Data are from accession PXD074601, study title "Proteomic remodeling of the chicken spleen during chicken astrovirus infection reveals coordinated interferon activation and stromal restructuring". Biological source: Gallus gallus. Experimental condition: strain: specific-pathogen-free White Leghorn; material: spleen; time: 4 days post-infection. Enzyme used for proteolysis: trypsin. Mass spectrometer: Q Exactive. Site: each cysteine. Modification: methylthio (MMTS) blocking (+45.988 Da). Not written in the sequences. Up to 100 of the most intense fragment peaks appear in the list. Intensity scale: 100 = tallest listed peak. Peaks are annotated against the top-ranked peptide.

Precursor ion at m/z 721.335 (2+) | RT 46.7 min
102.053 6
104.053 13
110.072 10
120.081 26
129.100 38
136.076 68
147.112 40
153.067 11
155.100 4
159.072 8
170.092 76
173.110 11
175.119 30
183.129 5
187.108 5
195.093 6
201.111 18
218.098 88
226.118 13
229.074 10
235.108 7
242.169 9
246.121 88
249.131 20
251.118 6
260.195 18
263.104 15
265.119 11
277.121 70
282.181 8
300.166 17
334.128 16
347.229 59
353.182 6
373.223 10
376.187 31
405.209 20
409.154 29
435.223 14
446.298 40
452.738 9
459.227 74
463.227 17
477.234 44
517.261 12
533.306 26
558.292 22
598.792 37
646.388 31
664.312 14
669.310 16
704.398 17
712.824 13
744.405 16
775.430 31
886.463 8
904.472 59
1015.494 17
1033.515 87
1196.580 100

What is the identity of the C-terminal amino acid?
R, arginine.

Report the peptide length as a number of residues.
11 residues in total.

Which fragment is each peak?
1196.580	y9
218.098	a2
1033.515	y8
136.076	imm. Y
904.472	y7
598.792	y9++
646.388	y5
775.430	y6
175.119	y1
409.154	b3
533.306	y4
405.209	y3
664.312	y10++
712.824	prec-NH3++
104.053	imm. M
517.261	y8++
452.738	y7++
886.463	y7-H2O

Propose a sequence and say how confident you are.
{"NMYEEEIKETR": "99%"}

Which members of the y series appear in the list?
y1, y3, y4, y5, y6, y7, y8, y9 and y10.

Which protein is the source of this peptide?
Lamin-B1 (LMNB1, A0A8V0YN43), residues 209 to 219.

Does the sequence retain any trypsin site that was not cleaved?
The peptide has 1, after K8.

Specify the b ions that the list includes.
b3.